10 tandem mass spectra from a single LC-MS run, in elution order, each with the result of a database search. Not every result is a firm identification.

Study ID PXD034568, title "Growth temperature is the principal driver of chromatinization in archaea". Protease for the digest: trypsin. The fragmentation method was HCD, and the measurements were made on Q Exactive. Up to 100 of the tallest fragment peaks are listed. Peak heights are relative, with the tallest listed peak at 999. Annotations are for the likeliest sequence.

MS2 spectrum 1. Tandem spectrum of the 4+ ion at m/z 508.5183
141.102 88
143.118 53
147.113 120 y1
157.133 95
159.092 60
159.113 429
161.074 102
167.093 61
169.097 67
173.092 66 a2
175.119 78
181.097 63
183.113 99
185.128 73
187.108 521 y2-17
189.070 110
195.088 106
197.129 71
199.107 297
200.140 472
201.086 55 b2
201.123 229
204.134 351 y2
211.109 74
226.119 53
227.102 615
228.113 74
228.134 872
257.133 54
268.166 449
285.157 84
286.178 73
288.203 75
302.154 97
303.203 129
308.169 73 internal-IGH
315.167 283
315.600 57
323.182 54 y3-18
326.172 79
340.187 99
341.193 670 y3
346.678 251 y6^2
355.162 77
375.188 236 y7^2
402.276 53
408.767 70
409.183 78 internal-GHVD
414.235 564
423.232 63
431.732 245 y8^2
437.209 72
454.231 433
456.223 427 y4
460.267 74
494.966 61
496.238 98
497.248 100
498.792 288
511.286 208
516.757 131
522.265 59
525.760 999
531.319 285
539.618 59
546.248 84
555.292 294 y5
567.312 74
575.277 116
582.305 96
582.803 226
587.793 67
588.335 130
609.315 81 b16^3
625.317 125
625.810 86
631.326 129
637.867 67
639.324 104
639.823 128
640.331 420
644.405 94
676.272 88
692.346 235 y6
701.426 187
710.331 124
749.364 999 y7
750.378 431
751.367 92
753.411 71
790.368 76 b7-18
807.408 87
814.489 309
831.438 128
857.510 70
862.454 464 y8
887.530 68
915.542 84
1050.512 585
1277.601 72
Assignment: AEKPHMNLVFIGHVDHGK isolated at M+2, firm, 98%
Mods: none; Chemical formula: C91H141N27O24S; Share of listed intensity explained: 28%

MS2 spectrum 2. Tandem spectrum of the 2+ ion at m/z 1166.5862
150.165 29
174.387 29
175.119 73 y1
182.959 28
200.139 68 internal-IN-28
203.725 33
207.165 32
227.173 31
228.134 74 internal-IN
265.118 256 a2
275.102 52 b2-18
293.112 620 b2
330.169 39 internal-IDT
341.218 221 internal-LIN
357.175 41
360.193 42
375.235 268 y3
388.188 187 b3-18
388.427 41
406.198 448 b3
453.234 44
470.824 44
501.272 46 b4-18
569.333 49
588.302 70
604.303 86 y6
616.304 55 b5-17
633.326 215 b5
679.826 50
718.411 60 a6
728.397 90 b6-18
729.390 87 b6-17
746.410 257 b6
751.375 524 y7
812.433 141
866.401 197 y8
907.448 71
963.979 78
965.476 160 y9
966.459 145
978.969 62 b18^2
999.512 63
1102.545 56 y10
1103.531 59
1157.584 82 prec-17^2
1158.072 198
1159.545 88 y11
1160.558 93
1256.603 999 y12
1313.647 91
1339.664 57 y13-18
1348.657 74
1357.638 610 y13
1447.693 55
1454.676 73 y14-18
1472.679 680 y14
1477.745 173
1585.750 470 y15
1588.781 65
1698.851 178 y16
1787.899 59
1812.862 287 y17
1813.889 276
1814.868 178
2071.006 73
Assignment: EYLINLIDTPGHVDFGGDVTR isolated at M+1, firm, 99%
Mods: none; Chemical formula: C104H159N27O34; Share of listed intensity explained: 76%

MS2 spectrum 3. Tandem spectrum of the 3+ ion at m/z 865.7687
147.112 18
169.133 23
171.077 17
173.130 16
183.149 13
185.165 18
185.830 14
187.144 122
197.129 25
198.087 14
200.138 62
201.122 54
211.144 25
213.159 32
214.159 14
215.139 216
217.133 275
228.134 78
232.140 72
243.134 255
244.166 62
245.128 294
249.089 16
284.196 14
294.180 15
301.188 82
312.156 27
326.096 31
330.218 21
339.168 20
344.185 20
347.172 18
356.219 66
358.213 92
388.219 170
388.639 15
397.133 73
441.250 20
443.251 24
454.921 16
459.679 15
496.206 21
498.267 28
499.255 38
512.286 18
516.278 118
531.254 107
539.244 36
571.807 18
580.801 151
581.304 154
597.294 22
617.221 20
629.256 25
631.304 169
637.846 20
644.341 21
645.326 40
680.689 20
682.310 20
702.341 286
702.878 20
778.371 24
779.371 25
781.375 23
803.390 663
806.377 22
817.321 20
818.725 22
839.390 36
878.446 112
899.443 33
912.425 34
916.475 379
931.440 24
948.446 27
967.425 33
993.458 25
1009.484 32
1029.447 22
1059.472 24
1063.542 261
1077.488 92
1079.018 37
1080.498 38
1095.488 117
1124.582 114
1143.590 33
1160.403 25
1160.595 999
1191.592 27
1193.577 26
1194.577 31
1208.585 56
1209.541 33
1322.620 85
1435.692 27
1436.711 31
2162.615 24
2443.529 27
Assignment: none found

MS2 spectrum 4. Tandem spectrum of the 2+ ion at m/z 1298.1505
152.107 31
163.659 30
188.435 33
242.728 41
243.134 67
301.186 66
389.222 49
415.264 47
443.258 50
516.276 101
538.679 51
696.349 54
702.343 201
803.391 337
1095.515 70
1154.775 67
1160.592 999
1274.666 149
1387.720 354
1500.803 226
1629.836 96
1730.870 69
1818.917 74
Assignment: no peptide assigned

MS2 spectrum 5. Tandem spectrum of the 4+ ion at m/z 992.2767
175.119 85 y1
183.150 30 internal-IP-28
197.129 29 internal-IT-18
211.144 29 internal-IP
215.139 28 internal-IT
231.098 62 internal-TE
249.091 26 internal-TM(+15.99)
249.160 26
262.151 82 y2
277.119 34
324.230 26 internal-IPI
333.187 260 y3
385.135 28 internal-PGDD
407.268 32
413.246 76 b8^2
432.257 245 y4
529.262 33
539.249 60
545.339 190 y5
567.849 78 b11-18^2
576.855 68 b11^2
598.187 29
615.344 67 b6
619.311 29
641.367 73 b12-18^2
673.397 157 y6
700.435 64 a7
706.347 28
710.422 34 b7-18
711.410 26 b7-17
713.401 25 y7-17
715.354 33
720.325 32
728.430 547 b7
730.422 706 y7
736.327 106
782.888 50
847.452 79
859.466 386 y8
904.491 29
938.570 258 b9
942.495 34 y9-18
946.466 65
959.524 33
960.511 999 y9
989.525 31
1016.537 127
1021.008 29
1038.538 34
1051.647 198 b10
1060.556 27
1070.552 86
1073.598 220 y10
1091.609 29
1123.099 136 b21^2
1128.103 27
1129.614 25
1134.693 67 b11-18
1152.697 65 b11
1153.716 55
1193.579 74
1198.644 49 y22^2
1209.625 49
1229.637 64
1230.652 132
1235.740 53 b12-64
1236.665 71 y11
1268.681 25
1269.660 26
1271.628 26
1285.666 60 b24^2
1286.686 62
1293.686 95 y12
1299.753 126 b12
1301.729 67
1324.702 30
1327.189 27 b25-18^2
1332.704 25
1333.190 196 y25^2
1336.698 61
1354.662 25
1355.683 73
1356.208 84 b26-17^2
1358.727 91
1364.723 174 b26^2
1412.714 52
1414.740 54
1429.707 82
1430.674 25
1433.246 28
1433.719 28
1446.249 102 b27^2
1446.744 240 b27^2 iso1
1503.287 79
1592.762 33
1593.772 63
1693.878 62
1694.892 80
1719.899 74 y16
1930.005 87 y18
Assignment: KGSITQIPILTM(+15.99)PGDDITHPIPDLTGYITEGQIVASR isolated at M+2, firm, 99%
Mods: oxidation on M12; Chemical formula: C175H287N45O57S; Share of listed intensity explained: 73%

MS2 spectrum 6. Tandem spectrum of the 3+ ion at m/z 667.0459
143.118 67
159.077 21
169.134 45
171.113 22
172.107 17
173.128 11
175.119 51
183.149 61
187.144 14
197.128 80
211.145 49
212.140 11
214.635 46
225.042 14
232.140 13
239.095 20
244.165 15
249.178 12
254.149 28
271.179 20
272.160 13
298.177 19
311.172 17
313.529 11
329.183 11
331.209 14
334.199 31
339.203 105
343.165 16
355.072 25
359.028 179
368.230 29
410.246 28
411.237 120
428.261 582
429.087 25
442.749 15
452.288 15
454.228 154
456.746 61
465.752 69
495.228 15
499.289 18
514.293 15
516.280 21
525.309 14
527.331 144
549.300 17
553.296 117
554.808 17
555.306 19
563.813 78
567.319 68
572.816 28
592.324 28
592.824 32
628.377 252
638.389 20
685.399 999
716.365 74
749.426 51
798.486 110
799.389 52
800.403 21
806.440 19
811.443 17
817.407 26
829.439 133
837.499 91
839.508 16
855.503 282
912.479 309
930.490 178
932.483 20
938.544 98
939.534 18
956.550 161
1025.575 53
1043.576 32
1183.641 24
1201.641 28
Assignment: unassigned

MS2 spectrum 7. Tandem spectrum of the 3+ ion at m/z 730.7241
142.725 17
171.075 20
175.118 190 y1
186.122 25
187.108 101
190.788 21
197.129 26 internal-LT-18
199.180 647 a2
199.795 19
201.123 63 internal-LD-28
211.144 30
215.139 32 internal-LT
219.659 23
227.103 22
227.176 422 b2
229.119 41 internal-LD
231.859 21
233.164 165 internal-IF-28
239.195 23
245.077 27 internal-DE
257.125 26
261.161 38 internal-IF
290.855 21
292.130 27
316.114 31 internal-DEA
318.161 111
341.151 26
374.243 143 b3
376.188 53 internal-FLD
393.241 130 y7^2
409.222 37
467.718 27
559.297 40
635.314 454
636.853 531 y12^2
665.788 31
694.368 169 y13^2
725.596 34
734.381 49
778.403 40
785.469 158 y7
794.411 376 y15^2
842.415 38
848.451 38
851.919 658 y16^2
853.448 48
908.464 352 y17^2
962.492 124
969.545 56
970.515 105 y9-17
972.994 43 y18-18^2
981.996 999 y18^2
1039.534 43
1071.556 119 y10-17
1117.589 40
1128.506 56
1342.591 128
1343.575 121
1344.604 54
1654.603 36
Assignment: IIFLDEADALTSDAQAALRR isolated at M+1, good, 90%
Mods: none; Chemical formula: C95H157N27O32; Share of listed intensity explained: 73%

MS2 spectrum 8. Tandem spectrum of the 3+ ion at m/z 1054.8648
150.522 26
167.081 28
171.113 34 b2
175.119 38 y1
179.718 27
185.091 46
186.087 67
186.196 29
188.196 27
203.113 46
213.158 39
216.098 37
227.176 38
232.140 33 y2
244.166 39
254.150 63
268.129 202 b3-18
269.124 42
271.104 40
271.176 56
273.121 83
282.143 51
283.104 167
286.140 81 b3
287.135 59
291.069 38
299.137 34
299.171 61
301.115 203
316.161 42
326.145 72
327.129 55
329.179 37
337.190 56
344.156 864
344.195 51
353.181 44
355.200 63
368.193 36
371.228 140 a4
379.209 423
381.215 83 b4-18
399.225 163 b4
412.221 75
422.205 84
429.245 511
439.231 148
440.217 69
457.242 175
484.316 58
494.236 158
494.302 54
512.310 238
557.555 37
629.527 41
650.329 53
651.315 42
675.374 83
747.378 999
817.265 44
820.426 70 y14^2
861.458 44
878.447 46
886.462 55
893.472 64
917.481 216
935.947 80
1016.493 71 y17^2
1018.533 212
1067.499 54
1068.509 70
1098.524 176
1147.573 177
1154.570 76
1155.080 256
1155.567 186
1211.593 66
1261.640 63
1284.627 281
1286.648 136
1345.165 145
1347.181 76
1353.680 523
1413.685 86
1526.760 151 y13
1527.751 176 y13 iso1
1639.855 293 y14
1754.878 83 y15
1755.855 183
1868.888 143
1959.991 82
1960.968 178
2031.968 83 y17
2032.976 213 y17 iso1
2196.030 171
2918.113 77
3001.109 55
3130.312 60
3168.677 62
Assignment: GLDIEGVVM(+15.99)VVNYDIPDSPETYVHRIGR isolated at M+3, good, 90%
Mods: oxidation on M9; Chemical formula: C139H219N37O45S; Share of listed intensity explained: 16%

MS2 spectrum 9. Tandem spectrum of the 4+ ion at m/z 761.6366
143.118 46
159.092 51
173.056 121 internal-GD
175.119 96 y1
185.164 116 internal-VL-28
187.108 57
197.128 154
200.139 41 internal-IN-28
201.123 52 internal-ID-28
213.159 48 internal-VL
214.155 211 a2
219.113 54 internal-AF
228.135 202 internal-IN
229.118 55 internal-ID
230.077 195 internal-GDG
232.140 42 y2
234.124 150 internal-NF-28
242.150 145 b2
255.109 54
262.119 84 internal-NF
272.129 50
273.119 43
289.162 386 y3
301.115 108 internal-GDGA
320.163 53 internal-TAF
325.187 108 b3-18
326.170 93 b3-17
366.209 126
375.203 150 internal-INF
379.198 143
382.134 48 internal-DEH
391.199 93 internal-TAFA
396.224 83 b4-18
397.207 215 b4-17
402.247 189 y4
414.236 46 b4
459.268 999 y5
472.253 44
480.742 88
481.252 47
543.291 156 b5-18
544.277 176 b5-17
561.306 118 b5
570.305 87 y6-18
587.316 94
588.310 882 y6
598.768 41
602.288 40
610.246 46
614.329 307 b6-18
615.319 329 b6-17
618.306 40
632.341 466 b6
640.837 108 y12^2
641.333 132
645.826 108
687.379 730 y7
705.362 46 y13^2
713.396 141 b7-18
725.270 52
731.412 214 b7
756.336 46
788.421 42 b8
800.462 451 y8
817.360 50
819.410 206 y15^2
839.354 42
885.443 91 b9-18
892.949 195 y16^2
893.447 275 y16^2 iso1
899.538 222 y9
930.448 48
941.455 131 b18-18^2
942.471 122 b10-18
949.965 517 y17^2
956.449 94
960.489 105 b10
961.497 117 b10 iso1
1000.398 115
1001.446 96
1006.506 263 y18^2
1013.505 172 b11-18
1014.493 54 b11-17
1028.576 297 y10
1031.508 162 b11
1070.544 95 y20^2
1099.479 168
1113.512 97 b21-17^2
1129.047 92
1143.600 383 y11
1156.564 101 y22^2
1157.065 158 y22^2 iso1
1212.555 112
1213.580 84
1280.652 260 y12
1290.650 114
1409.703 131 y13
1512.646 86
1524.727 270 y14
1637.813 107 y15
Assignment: QITAFAVGDGAINFIDEHDEVLVEGIGGR isolated at M+1, firm, 99%
Mods: none; Chemical formula: C134H208N36O45; Share of listed intensity explained: 83%

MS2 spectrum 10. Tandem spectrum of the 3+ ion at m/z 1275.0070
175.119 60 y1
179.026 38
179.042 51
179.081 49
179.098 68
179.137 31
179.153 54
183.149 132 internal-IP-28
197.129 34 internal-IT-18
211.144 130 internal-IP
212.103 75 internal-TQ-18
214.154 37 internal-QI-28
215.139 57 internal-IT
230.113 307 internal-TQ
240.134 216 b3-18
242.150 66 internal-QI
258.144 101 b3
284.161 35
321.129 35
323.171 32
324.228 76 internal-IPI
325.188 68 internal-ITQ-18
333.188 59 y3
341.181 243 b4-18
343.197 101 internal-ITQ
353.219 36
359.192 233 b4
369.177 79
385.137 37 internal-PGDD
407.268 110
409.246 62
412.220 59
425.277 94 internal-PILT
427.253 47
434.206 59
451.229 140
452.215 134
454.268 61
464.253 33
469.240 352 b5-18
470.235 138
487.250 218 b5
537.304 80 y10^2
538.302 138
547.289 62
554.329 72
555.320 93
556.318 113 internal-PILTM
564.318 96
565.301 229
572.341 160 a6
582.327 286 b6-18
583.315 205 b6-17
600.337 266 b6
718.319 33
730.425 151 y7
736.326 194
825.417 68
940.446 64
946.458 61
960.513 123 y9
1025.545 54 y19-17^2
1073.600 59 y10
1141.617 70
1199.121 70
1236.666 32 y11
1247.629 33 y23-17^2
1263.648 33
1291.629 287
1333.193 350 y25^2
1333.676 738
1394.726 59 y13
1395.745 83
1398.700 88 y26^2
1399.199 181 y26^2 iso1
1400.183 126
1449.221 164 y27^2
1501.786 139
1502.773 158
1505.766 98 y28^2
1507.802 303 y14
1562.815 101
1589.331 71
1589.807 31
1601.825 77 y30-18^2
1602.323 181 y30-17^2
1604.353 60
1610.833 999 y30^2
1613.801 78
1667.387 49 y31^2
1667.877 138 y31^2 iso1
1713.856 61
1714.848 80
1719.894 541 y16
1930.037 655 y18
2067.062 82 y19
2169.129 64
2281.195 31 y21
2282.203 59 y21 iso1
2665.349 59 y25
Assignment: GSITQIPILTMPGDDITHPIPDLTGYITEGQIVASR isolated at M+3, firm, 99%
Mods: none; Chemical formula: C169H275N43O55S; Share of listed intensity explained: 64%